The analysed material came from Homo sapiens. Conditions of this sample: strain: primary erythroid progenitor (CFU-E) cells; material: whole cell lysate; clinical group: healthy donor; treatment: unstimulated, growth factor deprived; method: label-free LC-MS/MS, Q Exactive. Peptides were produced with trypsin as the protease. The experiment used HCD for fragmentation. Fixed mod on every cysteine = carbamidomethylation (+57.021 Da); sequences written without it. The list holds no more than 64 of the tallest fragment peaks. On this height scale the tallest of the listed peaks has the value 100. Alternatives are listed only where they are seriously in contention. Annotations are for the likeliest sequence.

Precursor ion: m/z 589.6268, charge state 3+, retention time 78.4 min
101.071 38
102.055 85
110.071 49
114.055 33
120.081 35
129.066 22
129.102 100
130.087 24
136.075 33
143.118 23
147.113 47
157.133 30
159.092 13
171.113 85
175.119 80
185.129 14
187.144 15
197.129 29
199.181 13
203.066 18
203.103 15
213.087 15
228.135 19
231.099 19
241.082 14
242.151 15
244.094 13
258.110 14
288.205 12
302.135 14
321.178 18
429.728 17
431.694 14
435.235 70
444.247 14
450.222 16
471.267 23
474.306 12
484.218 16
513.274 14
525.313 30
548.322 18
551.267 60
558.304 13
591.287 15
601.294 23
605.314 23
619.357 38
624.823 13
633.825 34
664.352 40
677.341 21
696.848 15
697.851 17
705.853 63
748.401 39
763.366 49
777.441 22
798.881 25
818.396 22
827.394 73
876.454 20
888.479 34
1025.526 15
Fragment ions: 175.119 is y1; 288.205 is y2; 888.479 is y7; 513.274 is y8++; 605.314 is y10++; 633.825 is y11++; 677.341 is y12++; 705.853 is y13++; 763.366 is y14++; 798.881 is y15++; 827.394 is y16++; 171.113 is b2; 242.151 is b3; 624.823 is y11-H2O++; 696.848 is y13-H2O++; 818.396 is y16-H2O++; 143.118 is a2; 244.094 is int. GAD; 101.071 is imm. Q; 102.055 is imm. E; 110.071 is imm. H
Candidates:
1. LGADGSGPSHTEQELLR (secure)
Modified residues: none; Calculated mass: 1765.8595 Da; Precursor mass error: -0.5 ppm; Share of listed intensity explained: 42%; Cleavages seen: 11 of 16; Organism: Homo sapiens; Precursor neutral mass: 1765.859 Da